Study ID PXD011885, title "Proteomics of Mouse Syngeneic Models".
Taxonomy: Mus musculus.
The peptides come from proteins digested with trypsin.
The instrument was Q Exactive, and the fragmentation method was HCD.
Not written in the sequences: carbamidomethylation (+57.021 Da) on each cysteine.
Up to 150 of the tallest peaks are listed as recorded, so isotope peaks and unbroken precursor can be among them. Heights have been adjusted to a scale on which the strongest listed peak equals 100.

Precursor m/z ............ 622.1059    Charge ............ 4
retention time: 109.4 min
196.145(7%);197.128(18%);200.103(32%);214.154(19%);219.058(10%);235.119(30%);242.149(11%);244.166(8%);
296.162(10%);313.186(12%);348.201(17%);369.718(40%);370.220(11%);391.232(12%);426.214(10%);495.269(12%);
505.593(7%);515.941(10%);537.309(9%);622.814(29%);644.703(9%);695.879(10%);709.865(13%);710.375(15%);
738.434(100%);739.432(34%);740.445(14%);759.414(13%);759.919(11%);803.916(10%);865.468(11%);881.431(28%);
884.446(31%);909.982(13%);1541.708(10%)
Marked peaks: internal-AQ 200.103, a2 214.154, internal-PH 235.119, b2 242.149, y2 244.166, b3-NH3 296.162, b3 313.186, internal-IPH 348.201, y6++ 369.718, y6++ iso1 370.220, y3 391.232, internal-PHLF 495.269, b5-NH3 537.309, y17+++ 644.703, b13-H2O++ 709.865, b13-NH3++ 710.375, y6 738.434, y6 iso1 739.432, b14-H2O++ 759.414, b14-H2O++ iso1 759.919, b16-H2O++ 865.468, y16++ 909.982
Likeliest peptide: QLAQLLEGRPDQSVVIPHLFPK, 90%
Chemical formula: C114H185N31O31
Calculated mass: 2484.3853 Da
Matched intensity: 69%
Backbone bonds with an ion: 7 of 21
Neutral mass: 2484.394 Da